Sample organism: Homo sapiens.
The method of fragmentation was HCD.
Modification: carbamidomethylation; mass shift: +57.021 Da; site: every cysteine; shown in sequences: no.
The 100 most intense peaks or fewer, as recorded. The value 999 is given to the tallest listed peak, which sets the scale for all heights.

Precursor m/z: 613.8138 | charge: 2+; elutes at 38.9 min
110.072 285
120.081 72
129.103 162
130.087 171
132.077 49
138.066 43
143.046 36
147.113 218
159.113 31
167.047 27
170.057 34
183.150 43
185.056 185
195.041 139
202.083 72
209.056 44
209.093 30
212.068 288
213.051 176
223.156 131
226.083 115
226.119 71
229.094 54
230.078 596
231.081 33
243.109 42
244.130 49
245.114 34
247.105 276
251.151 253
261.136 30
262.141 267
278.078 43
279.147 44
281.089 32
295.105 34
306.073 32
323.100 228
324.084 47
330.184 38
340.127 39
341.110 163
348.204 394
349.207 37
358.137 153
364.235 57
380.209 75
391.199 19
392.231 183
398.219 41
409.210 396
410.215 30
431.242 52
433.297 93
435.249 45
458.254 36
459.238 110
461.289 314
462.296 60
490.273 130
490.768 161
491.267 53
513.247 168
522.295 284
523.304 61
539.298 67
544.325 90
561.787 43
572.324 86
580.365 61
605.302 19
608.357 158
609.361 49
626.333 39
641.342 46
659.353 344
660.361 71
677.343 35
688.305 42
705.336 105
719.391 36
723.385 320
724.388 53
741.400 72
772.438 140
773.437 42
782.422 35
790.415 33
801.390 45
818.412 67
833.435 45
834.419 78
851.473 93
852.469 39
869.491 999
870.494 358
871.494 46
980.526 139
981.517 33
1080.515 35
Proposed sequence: DNQPLHIFDK
Confidence in the match: 0.99
Close rivals: nothing close
Modifications: none
Theoretical neutral mass: 1225.6091 Da
Error: +3.2 ppm
Bonds covered: 8 of 9
Protein match: Peptidylprolyl isomerase domain and WD repeat-containing protein 1 (PPWD1, Q96BP3)
Measured neutral mass: 1225.613 Da
Peak annotations: 869.491 y7 | 230.078 b2 | 409.210 y3 | 348.204 int. PLH | 870.494 y7 iso1 | 659.353 y5 | 723.385 int. PLHIFD | 461.289 int. PLHI | 212.068 b2-18 | 110.072 immonium H | 522.295 y4 | 262.141 y2 | 251.151 int. LH | 147.113 y1 | 213.051 b2-17 | 130.087 y1-17 | 513.247 int. HIFD | 341.110 b3-17 | 129.103 y1-18 | 490.768 y8-17^2 | 608.357 int. PLHIF | 358.137 b3 | 772.438 y6 | 980.526 y8-17 | 223.156 int. LH-28 | 490.273 y8-18^2 | 705.336 b6 | 851.473 y7-18 | 120.081 immonium F | 202.083 a2 | 226.119 int. QP | 660.361 y5 iso1 | 818.412 b7 | 462.296 int. PLHI iso1 | 364.235 int. LHI | 724.388 int. PLHIFD iso1 | 491.267 y8-17^2 iso1 | 609.361 int. PLHIF iso1 | 244.130 y2-18 | 871.494 y7 iso2 | 641.342 y5-18 | 435.249 y7^2 | 801.390 b7-17 | 243.109 int. NQ | 688.305 b6-17 | 773.437 y6 iso1 | 398.219 int. HIF | 340.127 b3-18 | 852.469 y7-18 iso1 | 330.184 y5^2 | 349.207 int. PLH iso1 | 677.343 a6 | 1080.515 b9 | 245.114 y2-17 | 231.081 b2 iso1 | 410.215 y3 iso1 | 391.199 y3-18 | 605.302 parent-17^2